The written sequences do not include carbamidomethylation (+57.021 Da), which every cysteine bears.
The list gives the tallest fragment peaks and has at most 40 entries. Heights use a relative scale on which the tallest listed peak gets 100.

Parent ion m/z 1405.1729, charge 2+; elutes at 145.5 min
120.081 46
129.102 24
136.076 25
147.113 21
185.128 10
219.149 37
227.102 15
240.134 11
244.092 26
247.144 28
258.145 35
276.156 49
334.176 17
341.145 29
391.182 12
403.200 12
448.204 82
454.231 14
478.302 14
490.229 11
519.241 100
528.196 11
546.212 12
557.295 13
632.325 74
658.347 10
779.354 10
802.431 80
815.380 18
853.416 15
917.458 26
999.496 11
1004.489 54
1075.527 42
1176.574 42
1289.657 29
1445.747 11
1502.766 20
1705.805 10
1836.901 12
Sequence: FVSSSSSGAYGGGYGGVLTASDGLLAGN(+0.98)EK [secure, 99%]
Precursor error: +7.9 ppm | From protein: Keratin, type I cytoskeletal 19 (KRT19, P08727) | Precursor neutral mass: 2808.331 Da | Stretches of unproven order: F1-V2, S4-Y10, G11-Y14, G16-V17, G23-L24
Annotation: {"147.113": "y1", "276.156": "y2", "391.182": "y3", "448.204": "y4", "519.241": "y5", "632.325": "y6", "802.431": "y8", "917.458": "y9", "1004.489": "y10", "1075.527": "y11", "1176.574": "y12", "1289.657": "y13", "1445.747": "y15", "1502.766": "y16", "1836.901": "y20", "247.144": "b2", "334.176": "b3", "129.102": "y1-H2O", "258.145": "y2-H2O", "853.416": "y18-NH3^2+", "403.200": "b4-H2O", "490.229": "b5-H2O", "219.149": "a2", "185.128": "internal LA", "244.092": "internal AGN(+0.98)", "120.081": "F immonium", "136.076": "Y immonium"}

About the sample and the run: Sample origin: Homo sapiens. The enzyme used for digestion was trypsin. Dissociation method: HCD.